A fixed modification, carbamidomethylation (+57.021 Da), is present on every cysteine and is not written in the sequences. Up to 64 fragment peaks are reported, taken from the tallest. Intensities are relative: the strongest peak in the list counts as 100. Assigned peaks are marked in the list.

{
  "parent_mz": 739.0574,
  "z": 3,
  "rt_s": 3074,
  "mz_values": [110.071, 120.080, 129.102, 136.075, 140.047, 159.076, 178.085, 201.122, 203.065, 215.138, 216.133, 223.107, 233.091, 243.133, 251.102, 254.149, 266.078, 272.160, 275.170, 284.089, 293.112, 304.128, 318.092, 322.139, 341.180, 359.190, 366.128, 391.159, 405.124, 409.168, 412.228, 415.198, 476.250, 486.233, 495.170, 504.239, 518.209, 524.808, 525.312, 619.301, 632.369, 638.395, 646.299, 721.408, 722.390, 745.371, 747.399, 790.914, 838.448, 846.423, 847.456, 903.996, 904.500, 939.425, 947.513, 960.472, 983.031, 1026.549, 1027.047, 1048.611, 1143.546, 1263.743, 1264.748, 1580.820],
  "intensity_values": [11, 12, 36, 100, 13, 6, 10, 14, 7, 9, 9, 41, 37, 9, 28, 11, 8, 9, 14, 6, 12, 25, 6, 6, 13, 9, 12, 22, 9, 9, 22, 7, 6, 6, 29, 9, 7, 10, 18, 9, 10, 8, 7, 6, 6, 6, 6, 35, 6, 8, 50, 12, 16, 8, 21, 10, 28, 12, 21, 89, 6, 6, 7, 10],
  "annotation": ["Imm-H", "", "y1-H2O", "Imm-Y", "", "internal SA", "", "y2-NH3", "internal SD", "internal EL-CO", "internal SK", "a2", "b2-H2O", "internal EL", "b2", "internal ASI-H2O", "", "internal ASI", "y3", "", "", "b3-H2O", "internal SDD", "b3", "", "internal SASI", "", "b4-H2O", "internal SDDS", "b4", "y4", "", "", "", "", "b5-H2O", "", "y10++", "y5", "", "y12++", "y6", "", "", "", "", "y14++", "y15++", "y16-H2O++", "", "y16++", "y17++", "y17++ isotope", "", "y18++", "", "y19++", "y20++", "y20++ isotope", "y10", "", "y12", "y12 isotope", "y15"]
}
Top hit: YSASIISDDSKPAELLLHGAK
Probability correct: 99%
Other contenders: n/a
PTMs: none | Formula: C98H159N25O33 | Calculated monoisotopic mass: 2214.1532 Da | Explained intensity: 80% | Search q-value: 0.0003 | Source protein: Uncharacterized protein LOC116296656 (LOC116296656, A0A6P8I6C6) | Order not fixed by the main ion series: S10-K11, P12-L15, G19-K21
Likely interfering peptide: VKSEVLDEQDINNLDESLR, 3+, precursor 739.37. Ions: y5 619.301, y7 846.423, y8 960.472, b10 1143.546

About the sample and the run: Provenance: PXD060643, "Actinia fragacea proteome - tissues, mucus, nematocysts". The sample originates from Actinia fragacea. Sample conditions: extract: SDT buffer protein extract, trypsin digest. Cleaved with trypsin. MS used: Q Exactive HF.